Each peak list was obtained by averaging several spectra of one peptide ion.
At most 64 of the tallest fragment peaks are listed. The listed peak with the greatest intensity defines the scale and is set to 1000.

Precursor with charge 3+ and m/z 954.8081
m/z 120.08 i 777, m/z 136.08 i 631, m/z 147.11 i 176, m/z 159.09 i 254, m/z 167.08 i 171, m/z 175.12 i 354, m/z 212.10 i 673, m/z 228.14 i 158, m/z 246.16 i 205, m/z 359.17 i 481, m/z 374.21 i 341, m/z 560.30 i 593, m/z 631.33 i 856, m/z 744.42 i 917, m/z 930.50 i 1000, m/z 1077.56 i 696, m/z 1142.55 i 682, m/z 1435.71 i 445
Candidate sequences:
* IN(+0.98)GTESPLLTDPSTPNFFWLAWQAR, probability 0.90
Mods: deamidation on N2 | Theoretical neutral mass: 2861.4024 Da | Backbone bonds with an ion: 10 of 24 | From protein: CDP-diacylglycerol pyrophosphatase (cdh, P06282) | Residues: 84-108 | Taxon: Escherichia coli | Order not fixed by the main ion series: I1-D11, P12-T14, P15-F17
Peak labels: {"120.08": "Imm-F", "159.09": "Imm-W", "175.12": "y1", "212.10": "internal-PN", "246.16": "y2", "359.17": "internal-PNF", "374.21": "y3", "560.30": "y4", "631.33": "y5", "744.42": "y6", "930.50": "y7", "1077.56": "y8", "1142.55": "b11", "1435.71": "y11"}

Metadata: Organism: Escherichia coli. The fragmentation method was HCD.